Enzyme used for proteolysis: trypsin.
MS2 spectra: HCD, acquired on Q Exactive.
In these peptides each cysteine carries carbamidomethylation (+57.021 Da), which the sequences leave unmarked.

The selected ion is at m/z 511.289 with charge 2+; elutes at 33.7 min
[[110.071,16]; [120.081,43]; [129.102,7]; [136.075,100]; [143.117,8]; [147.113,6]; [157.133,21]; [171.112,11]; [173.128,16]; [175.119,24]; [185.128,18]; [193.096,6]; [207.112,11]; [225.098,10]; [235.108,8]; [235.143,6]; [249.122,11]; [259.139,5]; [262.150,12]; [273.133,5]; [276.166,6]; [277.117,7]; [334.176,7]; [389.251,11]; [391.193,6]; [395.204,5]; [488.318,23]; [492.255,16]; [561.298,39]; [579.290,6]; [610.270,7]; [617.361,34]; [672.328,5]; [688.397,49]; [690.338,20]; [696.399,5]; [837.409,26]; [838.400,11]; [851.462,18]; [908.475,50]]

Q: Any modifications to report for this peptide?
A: No, none.

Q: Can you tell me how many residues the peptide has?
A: Number of residues: 9.

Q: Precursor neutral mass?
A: (m/z − 1.00728) × 2 = 1020.563 Da.

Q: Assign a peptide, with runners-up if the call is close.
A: LGYAEVLTR - 99%

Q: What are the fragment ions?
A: 175.119 = y1 | 276.166 = y2 | 389.251 = y3 | 488.318 = y4 | 617.361 = y5 | 688.397 = y6 | 851.462 = y7 | 908.475 = y8 | 171.112 = b2 | 334.176 = b3 | 259.139 = y2-NH3 | 143.117 = a2 | 207.112 = YA-CO internal | 235.108 = YA internal | 136.075 = immonium Y

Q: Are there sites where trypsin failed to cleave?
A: No.

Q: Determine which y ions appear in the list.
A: y1, y2, y3, y4, y5, y6, y7 and y8.